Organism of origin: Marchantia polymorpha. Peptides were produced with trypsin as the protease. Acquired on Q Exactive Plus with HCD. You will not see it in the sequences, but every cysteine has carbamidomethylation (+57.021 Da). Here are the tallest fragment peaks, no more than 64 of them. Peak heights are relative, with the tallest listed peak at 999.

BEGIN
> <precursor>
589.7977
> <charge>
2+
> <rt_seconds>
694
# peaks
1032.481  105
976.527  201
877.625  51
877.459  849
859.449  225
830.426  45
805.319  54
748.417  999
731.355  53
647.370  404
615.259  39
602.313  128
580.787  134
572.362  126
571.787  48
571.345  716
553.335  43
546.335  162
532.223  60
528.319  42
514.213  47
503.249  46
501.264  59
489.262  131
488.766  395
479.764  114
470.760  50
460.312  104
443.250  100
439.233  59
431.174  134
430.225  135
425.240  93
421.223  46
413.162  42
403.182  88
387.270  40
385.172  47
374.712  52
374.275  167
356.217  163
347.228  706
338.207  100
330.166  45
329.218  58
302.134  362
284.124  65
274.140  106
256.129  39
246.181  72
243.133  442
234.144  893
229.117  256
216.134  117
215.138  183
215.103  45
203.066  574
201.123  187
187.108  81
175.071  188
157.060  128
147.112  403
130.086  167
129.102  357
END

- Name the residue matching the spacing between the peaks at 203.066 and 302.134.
  The step is 99.068; valine (V) has residue mass 99.068 and matches it.

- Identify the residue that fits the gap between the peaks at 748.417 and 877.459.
  The spacing comes out at 129.042. That corresponds to glutamate (E), residue mass 129.043.

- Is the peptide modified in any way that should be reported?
  No reportable modification.

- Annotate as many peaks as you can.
  y1-H2O at 129.10, y1-NH3 at 130.09, y1 at 147.11, a2 at 175.07, internal DV-CO at 187.11, internal VE-CO at 201.12, b2 at 203.07, internal DV at 215.10, internal VE at 229.12, y2 at 246.18, a3 at 274.14, b3-H2O at 284.12, b3 at 302.13, internal VET at 330.17, y3 at 374.28, y7(2+) at 374.71, a4 at 403.18, b4-H2O at 413.16, y8-H2O(2+) at 430.23, b4 at 431.17, y8(2+) at 439.23, y9-H2O(2+) at 479.76, y9(2+) at 488.77, b5-H2O at 514.21, b5 at 532.22, precursor-H2O(2+) at 580.79, b6-H2O at 615.26, y6 at 647.37, y7 at 748.42, b8 at 805.32, y8-H2O at 859.45, y8 at 877.46, y9 at 976.53, b10 at 1032.48

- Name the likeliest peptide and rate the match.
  {"SDVETTGDKVK": 0.99}